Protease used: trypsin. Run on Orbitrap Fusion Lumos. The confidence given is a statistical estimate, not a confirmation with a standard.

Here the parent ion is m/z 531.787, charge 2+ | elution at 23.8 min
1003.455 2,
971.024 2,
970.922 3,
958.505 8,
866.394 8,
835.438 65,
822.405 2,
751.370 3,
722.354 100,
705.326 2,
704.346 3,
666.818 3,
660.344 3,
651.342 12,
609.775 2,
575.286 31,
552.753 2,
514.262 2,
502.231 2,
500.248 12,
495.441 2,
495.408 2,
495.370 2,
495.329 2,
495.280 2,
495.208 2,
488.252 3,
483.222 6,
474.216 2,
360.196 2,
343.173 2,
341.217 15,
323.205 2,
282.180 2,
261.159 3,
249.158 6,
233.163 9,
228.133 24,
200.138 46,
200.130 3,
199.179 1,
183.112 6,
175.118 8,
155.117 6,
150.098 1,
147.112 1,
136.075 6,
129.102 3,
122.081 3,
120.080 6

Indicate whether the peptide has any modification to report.
No modifications to list.

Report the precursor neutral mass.
1061.559 Da, the result of (m/z minus 1.00728) times 2.

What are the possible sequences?
NLIFSQNAR
Assignment confidence: 0.99

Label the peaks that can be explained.
120.080: F immonium
175.118: y1
200.138: a2
228.133: b2
233.163: int. IF-CO
261.159: int. IF
323.205: b3-H2O
341.217: b3
343.173: y3-NH3
360.196: y3
488.252: y4
575.286: y5
704.346: y6-H2O
705.326: y6-NH3
722.354: y6
835.438: y7

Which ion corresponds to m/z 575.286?
Assignment for m/z 575.286: y5, i.e. the last 5 residues (SQNAR), charge 1+.

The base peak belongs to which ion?
Ion y6 is the peak at m/z 722.354: the last 6 residues (FSQNAR), charge 1+.